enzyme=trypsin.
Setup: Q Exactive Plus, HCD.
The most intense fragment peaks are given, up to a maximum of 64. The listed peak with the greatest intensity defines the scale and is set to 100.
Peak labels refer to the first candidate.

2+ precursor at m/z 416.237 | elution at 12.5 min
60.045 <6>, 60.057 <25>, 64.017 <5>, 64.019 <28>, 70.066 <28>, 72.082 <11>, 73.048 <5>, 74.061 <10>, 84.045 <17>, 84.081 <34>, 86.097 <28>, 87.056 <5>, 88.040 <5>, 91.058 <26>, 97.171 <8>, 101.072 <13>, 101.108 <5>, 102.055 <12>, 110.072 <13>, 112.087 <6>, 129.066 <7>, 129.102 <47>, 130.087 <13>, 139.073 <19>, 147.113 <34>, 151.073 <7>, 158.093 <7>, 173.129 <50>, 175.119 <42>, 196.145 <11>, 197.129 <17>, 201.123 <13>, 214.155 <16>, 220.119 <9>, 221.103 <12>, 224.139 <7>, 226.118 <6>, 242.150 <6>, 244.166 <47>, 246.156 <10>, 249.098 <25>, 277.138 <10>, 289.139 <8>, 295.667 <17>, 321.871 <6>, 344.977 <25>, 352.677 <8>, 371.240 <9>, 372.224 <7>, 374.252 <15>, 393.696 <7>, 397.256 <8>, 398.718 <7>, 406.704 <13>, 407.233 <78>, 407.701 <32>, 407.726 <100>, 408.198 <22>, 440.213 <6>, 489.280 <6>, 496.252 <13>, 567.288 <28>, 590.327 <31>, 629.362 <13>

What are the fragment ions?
{"imm. T": 74.061, "imm. Q-NH3": 84.045, "imm. K-NH3": 84.081, "imm. L/I": 86.097, "imm. D": 88.040, "a1+": 101.072, "imm. K": 101.108, "imm. R-NH3": 112.087, "y1-NH3+": 158.093, "y1+": 175.119, "a2+": 214.155, "b2-H2O+": 224.139, "b2+": 242.150, "y2+": 246.156, "y5++": 295.667, "y3+": 374.252, "precursor-H2O++": 407.233, "precursor-NH3++": 407.726, "b4-H2O+": 440.213, "y4+": 489.280, "y5+": 590.327}

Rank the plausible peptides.
QITDKAR (99%)